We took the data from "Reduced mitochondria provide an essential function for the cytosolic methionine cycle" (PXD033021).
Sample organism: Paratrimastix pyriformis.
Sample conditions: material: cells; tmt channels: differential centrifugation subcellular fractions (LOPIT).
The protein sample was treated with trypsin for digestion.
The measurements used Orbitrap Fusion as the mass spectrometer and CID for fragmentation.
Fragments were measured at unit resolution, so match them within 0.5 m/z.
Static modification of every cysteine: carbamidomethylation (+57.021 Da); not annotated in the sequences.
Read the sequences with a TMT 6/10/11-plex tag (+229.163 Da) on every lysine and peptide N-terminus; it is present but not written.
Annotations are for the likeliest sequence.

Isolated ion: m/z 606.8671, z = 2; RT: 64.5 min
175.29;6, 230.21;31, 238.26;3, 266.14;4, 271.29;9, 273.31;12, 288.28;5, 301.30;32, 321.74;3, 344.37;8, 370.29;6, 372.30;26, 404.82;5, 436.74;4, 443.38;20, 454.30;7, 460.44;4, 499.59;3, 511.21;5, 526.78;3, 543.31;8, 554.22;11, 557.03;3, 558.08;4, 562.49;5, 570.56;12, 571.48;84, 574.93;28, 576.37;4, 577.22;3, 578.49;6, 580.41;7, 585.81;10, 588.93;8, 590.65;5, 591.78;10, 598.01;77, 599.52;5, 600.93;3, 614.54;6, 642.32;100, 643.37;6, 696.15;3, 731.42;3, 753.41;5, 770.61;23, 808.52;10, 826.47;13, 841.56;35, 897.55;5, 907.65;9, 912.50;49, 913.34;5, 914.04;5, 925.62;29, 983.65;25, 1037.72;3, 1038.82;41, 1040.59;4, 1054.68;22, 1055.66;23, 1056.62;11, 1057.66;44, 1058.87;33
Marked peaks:
mz,ion
175.29,y1
271.29,y2-NH3
273.31,a1
288.28,y2
301.30,b1
344.37,a2
370.29,y3-NH3
372.30,b2
443.38,b3
543.31,a4
554.22,b4-NH3 or y5-NH3
571.48,y5 or b4
598.01,precursor-H2O^2+
614.54,a5
642.32,y6 or b5
753.41,y7-NH3
770.61,y7
808.52,b7-H2O
826.47,b7
841.56,y8
907.65,b8-H2O
912.50,y9
913.34,y9 M+1
925.62,b8
1038.82,b9
Potential peptides:
1. AAAQAPSVLR	confident, 99%
Mods: only the fixed ones; Calculated monoisotopic mass: 1211.7189 Da; Precursor error: +0.6 ppm; Share of listed intensity explained: 63%; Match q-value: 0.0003; Organism: Paratrimastix pyriformis